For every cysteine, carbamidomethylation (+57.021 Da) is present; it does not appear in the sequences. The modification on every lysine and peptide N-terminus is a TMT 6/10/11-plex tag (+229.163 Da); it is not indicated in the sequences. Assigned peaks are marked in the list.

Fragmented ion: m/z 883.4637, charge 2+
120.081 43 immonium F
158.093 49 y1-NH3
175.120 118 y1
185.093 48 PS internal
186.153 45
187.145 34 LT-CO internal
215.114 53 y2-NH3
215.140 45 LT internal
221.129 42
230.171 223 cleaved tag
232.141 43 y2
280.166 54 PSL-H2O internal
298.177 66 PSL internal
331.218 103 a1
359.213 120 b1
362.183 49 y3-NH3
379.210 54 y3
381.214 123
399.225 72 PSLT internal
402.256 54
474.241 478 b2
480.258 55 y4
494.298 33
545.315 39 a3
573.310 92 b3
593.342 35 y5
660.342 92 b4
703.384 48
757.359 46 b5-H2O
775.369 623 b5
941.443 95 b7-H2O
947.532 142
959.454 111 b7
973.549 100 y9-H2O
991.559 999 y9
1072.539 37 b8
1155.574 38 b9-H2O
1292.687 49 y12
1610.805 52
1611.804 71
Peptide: EN[Deamidated]VSDPSLTITFGR 99%
Calculated monoisotopic mass: 1764.9097 Da
Share of listed intensity explained: 87%
Bond coverage: 12 of 13
Protein: Lysosome-associated membrane glycoprotein 1 (Lamp1, P11438)
Organism: Mus musculus

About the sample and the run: The sample originates from Mus musculus. Experimental condition: strain: C57BL/6J; material: pancreatic islets.